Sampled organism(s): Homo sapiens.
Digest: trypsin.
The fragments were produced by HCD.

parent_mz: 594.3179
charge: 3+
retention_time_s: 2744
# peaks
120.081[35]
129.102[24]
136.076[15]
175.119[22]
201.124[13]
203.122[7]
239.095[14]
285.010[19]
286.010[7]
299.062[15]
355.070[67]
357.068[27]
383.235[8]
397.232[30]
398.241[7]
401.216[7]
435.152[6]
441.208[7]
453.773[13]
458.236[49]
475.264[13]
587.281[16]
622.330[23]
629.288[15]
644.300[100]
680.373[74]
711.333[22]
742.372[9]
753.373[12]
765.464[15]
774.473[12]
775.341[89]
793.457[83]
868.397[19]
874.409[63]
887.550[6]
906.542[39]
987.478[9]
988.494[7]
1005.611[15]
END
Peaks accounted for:
mz,ion
175.119,y1
401.216,y3
441.208,y4-NH3
458.236,y4
587.281,y5
644.300,y6
775.341,y7
874.409,y8
Ranking:
* [Acetyl]-DLKPANILVMGEGPER, probability 90%
PTMs: acetylation on the N-terminus | Formula: C77H129N21O25S | Calculated monoisotopic mass: 1779.9189 Da | Precursor error: +7.3 ppm | Measured neutral mass: 1779.932 Da | Order not shown by the fragments: D1-L8, P14-E15